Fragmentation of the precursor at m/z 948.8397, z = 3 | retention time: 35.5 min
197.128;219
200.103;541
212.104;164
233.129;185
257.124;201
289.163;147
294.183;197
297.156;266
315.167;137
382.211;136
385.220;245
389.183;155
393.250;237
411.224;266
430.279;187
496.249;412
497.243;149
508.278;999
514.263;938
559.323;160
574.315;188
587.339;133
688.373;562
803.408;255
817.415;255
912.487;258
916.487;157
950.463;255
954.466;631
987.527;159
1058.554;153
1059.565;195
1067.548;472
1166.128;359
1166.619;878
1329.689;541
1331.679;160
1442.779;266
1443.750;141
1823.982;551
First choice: AQGKEPPVVDPNGLIYVLHEEEAAIR
Confidence in the match: near certain, 99%
Could also be: -
PTMs: none
Chemical formula: C127H202N34O40
Calculated monoisotopic mass: 2843.4818 Da
Precursor error: +5.4 ppm
Share of listed intensity explained: 82%
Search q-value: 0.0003
Organism: Nitrospira moscoviensis
Order taken from the database: A1-Q2, P6-D10, P11-L14, A23-R26
Ion assignments:
197.128;219 int PV
200.103;541 b2
212.104;164 int PN
233.129;185 ?
257.124;201 b3
289.163;147 ?
294.183;197 int PPV
297.156;266 b6-H2O(2+)
315.167;137 int GKE
382.211;136 int PNGL
385.220;245 b4
389.183;155 ?
393.250;237 int PPVV
411.224;266 int PVVD
430.279;187 y4
496.249;412 b5-H2O
497.243;149 b5-NH3
508.278;999 int PPVVD
514.263;938 b5
559.323;160 y5
574.315;188 ?
587.339;133 ?
688.373;562 y6
803.408;255 ?
817.415;255 y7
912.487;258 y16(2+)
916.487;157 ?
950.463;255 ?
954.466;631 y8
987.527;159 ?
1058.554;153 ?
1059.565;195 ?
1067.548;472 y9
1166.128;359 y21(2+)
1166.619;878 y10
1329.689;541 y11
1331.679;160 ?
1442.779;266 y12
1443.750;141 ?
1823.982;551 y16

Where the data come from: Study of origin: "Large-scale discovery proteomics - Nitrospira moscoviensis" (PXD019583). The biological source of the sample is Nitrospira moscoviensis. Sample details: strain: M-1; genome: NZ_CP011801.1; material: cells; medium: NOB mineral salts medium with nitrite; setting: membrane bioreactor, steady state; extract: membrane protein fraction (DDM solubilised). Proteins were digested with trypsin. These spectra were measured on Q Exactive.